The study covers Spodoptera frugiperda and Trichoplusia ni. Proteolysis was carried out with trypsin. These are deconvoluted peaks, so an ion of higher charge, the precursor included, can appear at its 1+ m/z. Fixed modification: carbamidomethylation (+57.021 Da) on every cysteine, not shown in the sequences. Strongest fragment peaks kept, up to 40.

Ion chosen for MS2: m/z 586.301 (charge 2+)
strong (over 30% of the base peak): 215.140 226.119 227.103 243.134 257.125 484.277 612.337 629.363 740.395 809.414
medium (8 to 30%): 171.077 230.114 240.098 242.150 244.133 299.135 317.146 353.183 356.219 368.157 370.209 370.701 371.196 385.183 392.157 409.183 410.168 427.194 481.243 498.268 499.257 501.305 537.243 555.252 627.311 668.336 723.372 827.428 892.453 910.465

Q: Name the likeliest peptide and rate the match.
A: IEIQQQSTQP (confidence 99%)

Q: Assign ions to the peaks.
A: 243.134 [b2] | 612.337 [b5] | 227.103 [y2-NH3] | 740.395 [b6] | 257.125 [internal QQ] | 215.140 [a2] | 226.119 [y2-H2O] | 809.414 [b7-H2O] | 484.277 [b4] | 356.219 [b3] | 242.150 [internal IQ] | 230.114 [internal TQ] | 370.209 [internal IQQ] | 827.428 [b7] | 910.465 [b8-H2O] | 498.268 [internal IQQQ] | 385.183 [internal QQQ] | 371.196 [internal EIQ] | 299.135 [internal QST-H2O] | 244.133 [y2] | 353.183 [internal EIQ-H2O] | 723.372 [b6-NH3] | 317.146 [internal QST]

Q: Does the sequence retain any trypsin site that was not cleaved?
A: There are none.

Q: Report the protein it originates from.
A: Protein 4.1 homolog isoform X1 (LOC118277426, A0A9R0DGM8, Spodoptera frugiperda), residues 3036 to 3045; it is shared, with other genes numbering 2.

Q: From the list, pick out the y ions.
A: y2.